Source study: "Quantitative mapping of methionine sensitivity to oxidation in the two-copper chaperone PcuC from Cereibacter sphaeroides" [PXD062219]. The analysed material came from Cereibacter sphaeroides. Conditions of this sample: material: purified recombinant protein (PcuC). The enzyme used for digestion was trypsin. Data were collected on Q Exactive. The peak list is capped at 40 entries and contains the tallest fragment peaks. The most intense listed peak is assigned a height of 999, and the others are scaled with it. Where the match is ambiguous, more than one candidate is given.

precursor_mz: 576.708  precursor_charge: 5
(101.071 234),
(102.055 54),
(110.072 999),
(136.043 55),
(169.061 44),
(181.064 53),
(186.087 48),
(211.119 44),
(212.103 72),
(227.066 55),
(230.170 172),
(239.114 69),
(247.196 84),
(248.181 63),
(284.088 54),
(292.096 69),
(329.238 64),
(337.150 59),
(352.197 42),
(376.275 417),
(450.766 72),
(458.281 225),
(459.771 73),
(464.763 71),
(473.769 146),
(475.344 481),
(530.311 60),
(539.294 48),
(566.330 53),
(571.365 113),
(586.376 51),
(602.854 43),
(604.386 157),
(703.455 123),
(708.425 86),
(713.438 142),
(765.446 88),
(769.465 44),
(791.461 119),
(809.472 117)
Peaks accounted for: 110.072: imm(H), 101.071: imm(Q), 458.281: b2, 230.170: intact tag, 473.769: b6^2+, 791.461: b5-H2O, 809.472: b5, 571.365: b3, 708.425: b4, 464.763: b6-H2O^2+, 329.238: b1, 530.311: b7^2+, 102.055: imm(E), 586.376: int. EVK(tmt), 352.197: int. LHT
Call: (tmt)-VELHTHLAGQDGIMQMVEVK(tmt)EG, 85%
Elemental formula: C119[13C]8H209N31[15N]2O38S2
Theoretical neutral mass: 2878.5087 Da
Explained intensity: 50%
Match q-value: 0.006
From protein: Copper chaperone PCu(A)C (D1114_16400, A0AAX1UHT2)
Order taken from the database: A8-G22